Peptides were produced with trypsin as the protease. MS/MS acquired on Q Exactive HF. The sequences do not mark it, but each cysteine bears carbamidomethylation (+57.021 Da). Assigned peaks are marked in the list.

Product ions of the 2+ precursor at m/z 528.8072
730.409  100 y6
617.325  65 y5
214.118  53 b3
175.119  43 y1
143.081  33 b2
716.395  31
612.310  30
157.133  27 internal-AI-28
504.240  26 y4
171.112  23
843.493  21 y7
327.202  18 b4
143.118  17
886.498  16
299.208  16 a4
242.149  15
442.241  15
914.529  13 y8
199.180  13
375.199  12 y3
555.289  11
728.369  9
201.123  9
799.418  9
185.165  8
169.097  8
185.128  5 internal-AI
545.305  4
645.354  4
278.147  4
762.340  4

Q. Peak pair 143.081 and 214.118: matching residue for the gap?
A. A residue mass of 71.037, that of alanine (A), matches the observed gap of 71.037.

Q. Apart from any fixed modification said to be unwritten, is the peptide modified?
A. Yes, modified as follows: deamidation on Q9.

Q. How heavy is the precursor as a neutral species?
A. That works out to 1055.600 Da: (m/z − 1.00728) × 2.

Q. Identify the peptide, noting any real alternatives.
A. AAAILLEAQ(+0.98)R
Posterior probability: 98%

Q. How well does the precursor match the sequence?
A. The m/z should be 528.8060 in theory, so the error is +2.2 ppm.

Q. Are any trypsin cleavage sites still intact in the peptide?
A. Zero missed sites.